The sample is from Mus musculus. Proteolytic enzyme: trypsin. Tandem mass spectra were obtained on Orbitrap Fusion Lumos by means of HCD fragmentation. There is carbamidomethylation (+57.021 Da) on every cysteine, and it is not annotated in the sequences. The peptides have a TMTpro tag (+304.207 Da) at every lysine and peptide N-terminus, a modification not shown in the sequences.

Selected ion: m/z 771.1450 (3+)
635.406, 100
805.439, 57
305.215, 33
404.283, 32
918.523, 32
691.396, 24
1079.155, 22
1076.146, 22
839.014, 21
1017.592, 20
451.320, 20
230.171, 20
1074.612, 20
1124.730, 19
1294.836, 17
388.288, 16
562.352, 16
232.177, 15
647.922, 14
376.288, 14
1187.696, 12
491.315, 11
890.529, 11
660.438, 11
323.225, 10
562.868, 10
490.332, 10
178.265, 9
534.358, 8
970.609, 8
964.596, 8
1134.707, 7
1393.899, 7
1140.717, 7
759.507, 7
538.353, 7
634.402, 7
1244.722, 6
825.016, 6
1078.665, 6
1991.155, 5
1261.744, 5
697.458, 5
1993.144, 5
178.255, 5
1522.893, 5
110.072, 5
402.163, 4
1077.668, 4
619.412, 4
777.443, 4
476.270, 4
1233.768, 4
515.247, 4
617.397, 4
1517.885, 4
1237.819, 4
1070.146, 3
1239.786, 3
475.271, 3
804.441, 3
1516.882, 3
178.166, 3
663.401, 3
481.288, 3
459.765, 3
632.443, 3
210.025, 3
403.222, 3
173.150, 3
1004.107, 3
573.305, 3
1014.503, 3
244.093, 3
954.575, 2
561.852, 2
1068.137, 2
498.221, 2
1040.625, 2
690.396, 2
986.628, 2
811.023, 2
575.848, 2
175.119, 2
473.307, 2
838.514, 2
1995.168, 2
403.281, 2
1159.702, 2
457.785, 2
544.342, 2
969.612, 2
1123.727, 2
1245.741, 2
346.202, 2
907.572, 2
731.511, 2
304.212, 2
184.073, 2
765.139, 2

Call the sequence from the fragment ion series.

The 3+ precursor ion, m/z 771.1450, has neutral mass 2310.413 Da.

For the y series, read from the C-terminus and start from water plus a proton (19.018):
y1 451.320: +432.302 = K(+304.21)
y2 538.353: +87.033 = S
y3 635.406: +97.053 = P
y5 1124.730: +489.324 = a gap, perhaps G + K(+304.21)
y6 1237.819: +113.089 = L/I
y7 1294.836: +57.017 = G
y8 1393.899: +99.063 = V
Gap between the last y ion and the whole peptide (MH+): 917.52 = a gap of unknown composition

We read the b series from the N-terminus, starting from a proton (1.007):
b1 404.283: +403.276 = V with the terminal +304.21
b2 491.315: +87.032 = S
b3 562.352: +71.037 = A
b4 691.396: +129.044 = E
b5 805.439: +114.043 = N
b6 918.523: +113.084 = L/I
b7 1017.592: +99.069 = V
b8 1074.612: +57.020 = G
b9 1187.696: +113.084 = L/I
b10 1244.722: +57.026 = G

Joining the ladders at b 1244.722 and y 635.406: 432.30 = K(+304.21)

Peptide: VSAENIVGIGKPSK | calculated mass: 2310.409 Da. Caveat: nothing in these steps tells L from I.

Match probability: 0.99
Annotation: 635.406 y3; 805.439 b5; 305.215 cleaved tag; 404.283 b1; 918.523 b6; 691.396 b4; 839.014 b11++; 1017.592 b7; 451.320 y1; 1074.612 b8; 1124.730 y5; 1294.836 y7; 562.352 b3; 647.922 y7++; 376.288 a1; 1187.696 b9; 491.315 b2; 890.529 a6; 660.438 internal-GIGK; 562.868 y5++; 490.332 internal-GK; 534.358 y4++; 1393.899 y8; 538.353 y2; 1244.722 b10; 697.458 y8++; 402.163 internal-SAEN; 619.412 y6++; 777.443 a5; 617.397 y3-H2O; 1237.819 y6; 663.401 a4; 244.093 internal-EN; 954.575 y13++; 811.023 y10++; 473.307 b2-H2O; 1159.702 a9; 544.342 b3-H2O; 765.139 precursor-H2O+++